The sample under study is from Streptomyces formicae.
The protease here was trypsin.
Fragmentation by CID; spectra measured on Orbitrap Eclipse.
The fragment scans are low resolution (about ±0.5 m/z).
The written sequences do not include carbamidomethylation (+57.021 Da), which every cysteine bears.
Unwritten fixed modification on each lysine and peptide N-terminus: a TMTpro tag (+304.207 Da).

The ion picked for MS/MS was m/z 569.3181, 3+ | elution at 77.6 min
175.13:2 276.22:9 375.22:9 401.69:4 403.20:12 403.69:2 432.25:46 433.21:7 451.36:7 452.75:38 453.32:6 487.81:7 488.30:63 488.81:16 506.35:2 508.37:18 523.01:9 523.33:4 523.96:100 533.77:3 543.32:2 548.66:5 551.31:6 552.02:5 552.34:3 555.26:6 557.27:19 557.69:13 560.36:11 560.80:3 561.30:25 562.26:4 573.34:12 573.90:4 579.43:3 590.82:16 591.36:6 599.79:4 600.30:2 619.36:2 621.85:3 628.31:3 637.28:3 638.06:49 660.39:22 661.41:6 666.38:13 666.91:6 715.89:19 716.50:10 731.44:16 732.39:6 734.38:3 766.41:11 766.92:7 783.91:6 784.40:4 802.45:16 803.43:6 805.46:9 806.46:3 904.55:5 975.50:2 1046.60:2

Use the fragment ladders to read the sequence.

The precursor is at m/z 569.3181, its charge is 3+, and its neutral mass is 1704.932 Da.

y ions: C-terminus first, starting mass water plus a proton (19.018):
y1 175.13: +156.11 = R
y2 276.22: +101.09 = T
y3 375.22: +99.00 = V
y4 432.25: +57.03 = G
y5 561.30: +129.05 = E
y6 660.39: +99.09 = V
y7 731.44: +71.05 = A
y8 802.45: +71.01 = A
How far from the last y ion to MH+? 903.49 = a gap that this step does not resolve

b fragments, read from the N-terminus, starting with one proton (1.007):
b? 619.36: +618.35 = a gap that could be Q + W, after taking off the terminal +304.21
b? 734.38: +115.02 = D
b? 805.46: +71.08 = A
b? 904.55: +99.09 = V
b? 975.50: +70.95 = A
b? 1046.60: +71.10 = A

Partial sequence: [618.35]DAVAAVEGVTR.

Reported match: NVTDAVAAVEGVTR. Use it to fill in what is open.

618.35 = [+304.2071]-NVT (calculated 618.366)
Peptide mass: 1704.933 Da (calculated).

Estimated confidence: confident, 99%
Annotated peaks: 175.13 y1 | 276.22 y2 | 375.22 y3 | 432.25 y4 | 561.30 y5 | 660.39 y6 | 731.44 y7 | 802.45 y8 | 401.69 y8++ | 451.36 y9++ | 619.36 b3 | 734.38 b4 | 805.46 b5 | 403.20 b5++ | 904.55 b6 | 452.75 b6++ | 975.50 b7 | 488.30 b7++ | 1046.60 b8 | 523.96 b8++ | 573.34 b9++ | 638.06 b10++ | 666.38 b11++ | 715.89 b12++ | 766.41 b13++ | 543.32 y5-H2O | 784.40 y8-H2O | 591.36 a3 | 433.21 y4 isotope | 562.26 y5 isotope | 661.41 y6 isotope | 732.39 y7 isotope | 803.43 y8 isotope | 806.46 b5 isotope